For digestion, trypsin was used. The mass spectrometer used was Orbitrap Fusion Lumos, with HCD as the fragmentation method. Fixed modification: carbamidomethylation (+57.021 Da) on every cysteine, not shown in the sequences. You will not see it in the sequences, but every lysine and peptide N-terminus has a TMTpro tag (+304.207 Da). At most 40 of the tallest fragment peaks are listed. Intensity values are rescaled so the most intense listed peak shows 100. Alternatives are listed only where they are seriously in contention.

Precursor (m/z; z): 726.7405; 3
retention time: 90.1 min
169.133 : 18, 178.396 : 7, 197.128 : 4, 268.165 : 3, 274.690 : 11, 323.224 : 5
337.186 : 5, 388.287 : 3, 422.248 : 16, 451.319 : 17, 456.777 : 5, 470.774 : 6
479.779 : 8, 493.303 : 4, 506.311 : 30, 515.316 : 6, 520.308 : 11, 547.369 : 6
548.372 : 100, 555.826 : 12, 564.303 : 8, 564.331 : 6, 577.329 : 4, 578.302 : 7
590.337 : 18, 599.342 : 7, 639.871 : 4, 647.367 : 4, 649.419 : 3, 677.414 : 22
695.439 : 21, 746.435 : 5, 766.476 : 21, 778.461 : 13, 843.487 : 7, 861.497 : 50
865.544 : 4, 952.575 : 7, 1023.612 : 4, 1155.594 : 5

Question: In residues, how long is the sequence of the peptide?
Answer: Length: 15 residues.

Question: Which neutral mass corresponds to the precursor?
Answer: Neutral mass = 3 × (m/z − 1.00728) = 2177.200 Da.

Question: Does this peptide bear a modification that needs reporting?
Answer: Yes. Reportable: phosphorylation on T6.

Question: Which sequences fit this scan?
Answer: TTGITT(ph)PVASVAFPK
How sure: high
Could also be: -

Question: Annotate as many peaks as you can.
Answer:
- internal PV-28, 169.133
- internal PV, 197.128
- internal PVA, 268.165
- y2^2+, 274.690
- y1, 451.319
- y2, 548.372
- b3, 564.331
- a4, 649.419
- b4, 677.414
- y3, 695.439
- y4, 766.476
- b5, 778.461
- b6-98, 861.497
- y5, 865.544
- y6, 952.575
- y7, 1023.612
- b8, 1155.594

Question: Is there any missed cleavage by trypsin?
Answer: Missed cleavages: none.

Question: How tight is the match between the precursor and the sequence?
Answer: From the calculated m/z, 726.7404, an error of +0.1 ppm follows.